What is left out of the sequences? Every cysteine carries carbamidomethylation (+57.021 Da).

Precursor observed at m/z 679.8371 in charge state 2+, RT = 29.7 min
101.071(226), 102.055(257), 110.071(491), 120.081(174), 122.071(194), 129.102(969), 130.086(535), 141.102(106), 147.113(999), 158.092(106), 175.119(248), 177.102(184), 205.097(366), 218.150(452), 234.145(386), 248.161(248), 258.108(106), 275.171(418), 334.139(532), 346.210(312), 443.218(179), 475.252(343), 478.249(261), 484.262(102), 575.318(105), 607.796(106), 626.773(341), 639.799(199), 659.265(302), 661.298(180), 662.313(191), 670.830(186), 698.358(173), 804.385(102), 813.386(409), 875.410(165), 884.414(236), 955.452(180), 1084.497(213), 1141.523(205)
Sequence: RAANAVDDAAEGAK, 0.99
PTMs: none; Molecular formula: C54H91N19O22; Monoisotopic mass: 1357.6586 Da; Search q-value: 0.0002; Protein's organism: Chlorella vulgaris; Precursor neutral mass: 1357.660 Da; Stretches of unproven order: R1-A5, V6-D7
Marked peaks:
y1	147.113
y2	218.150
y3	275.171
y5	475.252
y9	875.410
b5	484.262
b7	698.358
b8	813.386
b9	884.414
b10	955.452
b11	1084.497
b12	1141.523
y1-H2O	129.102
y1-NH3	130.086
precursor-H2O(2+)	670.830
int. DAA	258.108
Imm-E	102.055

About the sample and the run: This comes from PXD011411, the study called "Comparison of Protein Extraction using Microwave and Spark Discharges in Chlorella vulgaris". Material from Chlorella vulgaris was analysed. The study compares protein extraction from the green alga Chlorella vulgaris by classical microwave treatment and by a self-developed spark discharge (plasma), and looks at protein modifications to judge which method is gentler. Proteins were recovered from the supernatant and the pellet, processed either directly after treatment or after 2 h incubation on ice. Pellets bead-homogenised in TRIS/NaCl/TCEP buffer with CHAPS rinse; acetone precipitation, TCEP reduction, iodoacetamide alkylation, trypsin digestion, C18 stage-tip desalting; nano-LC reversed-phase C18 245 min gradient on Q Exactive, DDA Top10 HCD, label-free. Conditions of this sample: material: whole cells; treatment: spark discharge; extract: pellet; time: directly processed. enzyme=trypsin. Spectra were acquired by HCD fragmentation; the instrument was Q Exactive.